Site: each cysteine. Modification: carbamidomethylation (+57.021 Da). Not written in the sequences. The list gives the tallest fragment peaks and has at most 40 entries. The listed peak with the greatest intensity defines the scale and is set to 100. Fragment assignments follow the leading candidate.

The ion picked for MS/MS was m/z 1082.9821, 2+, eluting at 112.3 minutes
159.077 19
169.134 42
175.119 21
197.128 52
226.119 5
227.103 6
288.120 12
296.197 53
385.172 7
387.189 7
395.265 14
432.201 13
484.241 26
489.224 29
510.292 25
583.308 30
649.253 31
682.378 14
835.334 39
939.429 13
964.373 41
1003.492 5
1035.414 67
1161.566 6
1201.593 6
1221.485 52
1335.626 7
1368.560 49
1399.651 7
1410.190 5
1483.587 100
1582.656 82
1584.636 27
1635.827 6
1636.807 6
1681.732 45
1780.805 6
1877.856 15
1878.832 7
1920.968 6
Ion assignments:
175.119 y1 +R
432.201 y3 +PC
489.224 y4 +G
649.253 y5 +C
835.334 y6 +W
964.373 y7 +E
1035.414 y8 +A
1221.485 y9 +W
1368.560 y10 +F
1483.587 y11 +D
1582.656 y12 +V
1681.732 y13 +V
1780.805 y14 +V
1877.856 y15 +P
939.429 y15(2+)
159.077 b2 +SA
288.120 b3 +E
385.172 b4 +P
484.241 b5 +V
583.308 b6 +V
682.378 b7 +V
1201.593 b11
169.134 int. PV-CO
197.128 int. PV
227.103 int. EP
296.197 int. PVV
395.265 int. PVVV
510.292 int. PVVVD
Ranked matches:
- SAEPVVVDFWAEWCGPCR | 0.99
Mods: only the fixed ones
Elemental formula: C97H137N25O28S2
Intensity explained: 91%
Backbone bonds with an ion: 15 of 17
Neutral mass: 2163.950 Da
Stretches of unproven order: S1-A2, P16-C17

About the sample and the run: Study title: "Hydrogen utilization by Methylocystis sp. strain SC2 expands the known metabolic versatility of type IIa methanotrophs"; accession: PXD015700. Species sampled: Methylocystis hydrogenophila. Experimental condition: strain: SC2; material: cells. Proteins were digested with trypsin. Data were collected on Q Exactive.